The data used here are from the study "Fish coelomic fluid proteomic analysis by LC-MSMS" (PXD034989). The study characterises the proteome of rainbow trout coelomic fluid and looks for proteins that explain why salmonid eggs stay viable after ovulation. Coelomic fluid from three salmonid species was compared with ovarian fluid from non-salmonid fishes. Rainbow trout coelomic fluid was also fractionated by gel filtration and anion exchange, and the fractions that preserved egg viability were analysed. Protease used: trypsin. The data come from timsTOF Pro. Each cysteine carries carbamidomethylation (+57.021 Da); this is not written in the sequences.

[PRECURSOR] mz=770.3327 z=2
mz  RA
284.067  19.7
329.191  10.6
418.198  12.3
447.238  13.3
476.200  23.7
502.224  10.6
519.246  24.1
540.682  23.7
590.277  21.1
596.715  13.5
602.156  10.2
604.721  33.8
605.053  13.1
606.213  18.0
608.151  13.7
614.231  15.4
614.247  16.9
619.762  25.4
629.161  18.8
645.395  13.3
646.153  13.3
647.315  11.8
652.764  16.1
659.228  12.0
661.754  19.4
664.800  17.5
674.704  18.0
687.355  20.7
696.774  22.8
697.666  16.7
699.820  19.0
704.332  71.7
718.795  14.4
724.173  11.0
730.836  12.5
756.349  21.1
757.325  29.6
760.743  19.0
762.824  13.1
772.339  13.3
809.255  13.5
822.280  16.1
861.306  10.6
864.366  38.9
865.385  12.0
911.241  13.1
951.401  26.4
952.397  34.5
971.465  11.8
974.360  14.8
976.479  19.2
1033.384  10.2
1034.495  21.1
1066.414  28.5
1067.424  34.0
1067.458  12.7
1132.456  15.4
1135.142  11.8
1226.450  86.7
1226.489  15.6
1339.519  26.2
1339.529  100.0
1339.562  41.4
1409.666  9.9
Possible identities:
- TVICDSCGQTQDR: 0.99
Modifications: only the fixed ones | Elemental formula: C58H98N20O25S2 | Monoisotopic mass: 1538.6453 Da | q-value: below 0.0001 | Observed mass: 1538.651 Da | Residues the ladder does not order: T1-V2, Q11-R13
Peak annotations:
| m/z | ion |
|---|---|
| 418.198 | y3 |
| 519.246 | y4 |
| 647.315 | y5 |
| 704.332 | y6 |
| 864.366 | y7 |
| 951.401 | y8 |
| 476.200 | y8++ |
| 1066.414 | y9 |
| 1226.450 | y10 |
| 1339.529 | y11 |
| 502.224 | y4-NH3 |
| 604.721 | y10-H2O++ |
| 661.754 | y11-NH3++ |
| 1067.424 | y9 13C |